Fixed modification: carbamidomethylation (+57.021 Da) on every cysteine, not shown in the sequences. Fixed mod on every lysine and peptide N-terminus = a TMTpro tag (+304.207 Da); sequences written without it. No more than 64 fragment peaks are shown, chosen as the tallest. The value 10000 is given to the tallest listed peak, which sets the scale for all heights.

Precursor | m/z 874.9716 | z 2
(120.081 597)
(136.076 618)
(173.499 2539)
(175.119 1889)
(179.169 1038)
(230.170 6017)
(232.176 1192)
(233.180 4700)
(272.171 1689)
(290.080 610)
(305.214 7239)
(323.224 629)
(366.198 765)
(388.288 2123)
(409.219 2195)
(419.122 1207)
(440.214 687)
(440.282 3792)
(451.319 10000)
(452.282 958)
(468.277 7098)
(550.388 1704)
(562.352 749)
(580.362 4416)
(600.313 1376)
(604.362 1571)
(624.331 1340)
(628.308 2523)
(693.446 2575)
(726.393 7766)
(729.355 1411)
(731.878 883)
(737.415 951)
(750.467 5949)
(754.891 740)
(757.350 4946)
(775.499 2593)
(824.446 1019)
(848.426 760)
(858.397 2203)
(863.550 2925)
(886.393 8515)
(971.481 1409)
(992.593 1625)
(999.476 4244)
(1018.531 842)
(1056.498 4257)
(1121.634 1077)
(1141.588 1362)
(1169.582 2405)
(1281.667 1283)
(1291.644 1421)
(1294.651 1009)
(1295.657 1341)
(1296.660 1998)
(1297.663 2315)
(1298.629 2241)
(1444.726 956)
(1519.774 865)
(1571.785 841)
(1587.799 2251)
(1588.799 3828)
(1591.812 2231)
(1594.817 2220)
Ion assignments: 451.319: y1 +K, 580.362: y2 +E, 693.446: y3 +L, 750.467: y4 +G, 863.550: y5 +L, 992.593: y6 +E, 1121.634: y7 +E, 1281.667: y8 +C, 468.277: b1 +Y, 628.308: b2 +C, 757.350: b3 +E, 886.393: b4 +E, 999.476: b5 +L, 1056.498: b6 +G, 1169.582: b7 +L, 1298.629: b8 +E, 562.352: y2-H2O, 440.282: a1, 600.313: a2, 729.355: a3, 858.397: a4, 971.481: a5, 1141.588: a7, 290.080: CE internal, 419.122: CEE internal, 136.076: immonium Y, 305.214: whole tag
Peptide call: YCEELGLEK
Posterior probability: 99%
PTMs: only the fixed ones
Elemental formula: C65[13C]14H127N13[15N]4O24S
Precursor error: -1.4 ppm
Share of listed intensity explained: 56%
Cleavages seen: 8 of 8
Protein: Thrombospondin type-1 domain-containing protein 7A (Thsd7a, F1MA97)
Observed mass: 1747.929 Da

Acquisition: Sample organism: Rattus norvegicus. Conditions of this sample: material: whole brain. Proteins were proteolysed with trypsin. Spectra from Orbitrap Fusion, fragmentation method HCD.